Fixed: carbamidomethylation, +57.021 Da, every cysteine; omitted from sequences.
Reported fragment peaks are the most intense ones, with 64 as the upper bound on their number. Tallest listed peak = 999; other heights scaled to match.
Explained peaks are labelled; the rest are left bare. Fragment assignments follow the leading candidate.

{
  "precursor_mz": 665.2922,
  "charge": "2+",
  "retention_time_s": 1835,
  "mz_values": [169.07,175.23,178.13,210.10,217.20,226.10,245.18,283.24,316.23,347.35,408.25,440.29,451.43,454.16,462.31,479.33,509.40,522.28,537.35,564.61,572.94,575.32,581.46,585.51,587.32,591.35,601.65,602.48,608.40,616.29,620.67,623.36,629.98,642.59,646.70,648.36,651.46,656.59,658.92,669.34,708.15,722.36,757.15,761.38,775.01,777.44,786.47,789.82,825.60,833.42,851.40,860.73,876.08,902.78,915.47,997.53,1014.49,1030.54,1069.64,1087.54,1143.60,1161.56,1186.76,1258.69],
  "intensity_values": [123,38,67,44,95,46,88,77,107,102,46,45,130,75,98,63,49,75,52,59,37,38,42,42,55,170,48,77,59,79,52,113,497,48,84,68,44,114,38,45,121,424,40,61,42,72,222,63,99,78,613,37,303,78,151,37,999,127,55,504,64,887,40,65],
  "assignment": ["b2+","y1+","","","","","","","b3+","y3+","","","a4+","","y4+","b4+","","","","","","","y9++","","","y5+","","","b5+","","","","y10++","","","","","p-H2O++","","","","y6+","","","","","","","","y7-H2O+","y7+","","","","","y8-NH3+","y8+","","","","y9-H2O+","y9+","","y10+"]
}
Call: APFYEMEDATR (firm)
PTMs: none | Formula: C58H84N14O20S | Calculated monoisotopic mass: 1328.5707 Da | Precursor mass error: -0.6 ppm | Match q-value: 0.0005 | Order not fixed by the main ion series: A9-T10

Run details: Sample details: run type: fraction series; organism: Candidatus Nanohaloarchaeum antarcticus with Halorubrum lacusprofundi (enrichment co-culture); material: cells (whole cell protein extract); extract: SDS-PAGE gel slice, in-gel trypsin digest; fraction: gel slice 175-315 kDa. Proteins were cut into peptides with trypsin. Recorded on Orbitrap Fusion Lumos. MS2 resolution: low (0.5 m/z tolerance).